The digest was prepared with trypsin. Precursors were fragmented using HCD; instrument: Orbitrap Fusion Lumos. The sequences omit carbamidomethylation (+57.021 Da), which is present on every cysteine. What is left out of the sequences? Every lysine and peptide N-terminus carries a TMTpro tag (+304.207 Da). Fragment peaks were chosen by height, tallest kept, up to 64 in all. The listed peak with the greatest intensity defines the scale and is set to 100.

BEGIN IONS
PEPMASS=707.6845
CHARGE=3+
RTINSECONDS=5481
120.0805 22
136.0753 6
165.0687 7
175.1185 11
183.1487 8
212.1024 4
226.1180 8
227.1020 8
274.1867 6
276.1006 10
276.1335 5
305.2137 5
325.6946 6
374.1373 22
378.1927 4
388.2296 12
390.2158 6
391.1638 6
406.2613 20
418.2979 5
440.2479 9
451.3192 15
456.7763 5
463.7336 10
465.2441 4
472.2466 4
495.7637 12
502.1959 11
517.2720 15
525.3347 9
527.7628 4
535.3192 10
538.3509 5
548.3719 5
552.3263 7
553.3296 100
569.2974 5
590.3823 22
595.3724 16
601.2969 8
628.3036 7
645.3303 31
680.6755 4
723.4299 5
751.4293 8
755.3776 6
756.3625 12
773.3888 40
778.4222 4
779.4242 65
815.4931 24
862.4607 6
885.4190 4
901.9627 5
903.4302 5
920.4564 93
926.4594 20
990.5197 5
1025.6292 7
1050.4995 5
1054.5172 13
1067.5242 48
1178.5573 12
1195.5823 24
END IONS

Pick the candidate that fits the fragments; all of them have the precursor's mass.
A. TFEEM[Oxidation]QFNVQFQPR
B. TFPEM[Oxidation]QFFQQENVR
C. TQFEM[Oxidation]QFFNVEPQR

B, that is, TFPEM[Oxidation]QFFQQENVR. Matching b and y ions: 3 for A, 14 for B and 2 for C.

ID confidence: 0.99
Explained peaks:
* 175.1185 = y1
* 274.1867 = y2
* 388.2296 = y3
* 517.2720 = y4
* 645.3303 = y5
* 773.3888 = y6
* 920.4564 = y7
* 1067.5242 = y8
* 1195.5823 = y9
* 406.2613 = b1
* 553.3296 = b2
* 779.4242 = b4
* 926.4594 = b5
* 1054.5172 = b6
* 628.3036 = y5-17
* 755.3776 = y6-18
* 756.3625 = y6-17
* 378.1927 = y6-18^2+
* 903.4302 = y7-17
* 1050.4995 = y8-17
* 1178.5573 = y9-17
* 535.3192 = b2-18
* 862.4607 = b5-64
* 990.5197 = b6-64
* 525.3347 = a2
* 751.4293 = a4
* 227.1020 = PE internal
* 276.1006 = M[Oxidation]Q internal
* 276.1335 = QF internal
* 374.1373 = PEM[Oxidation] internal
* 502.1959 = PEM[Oxidation]Q internal
* 120.0805 = F immonium
* 305.2137 = cleaved tag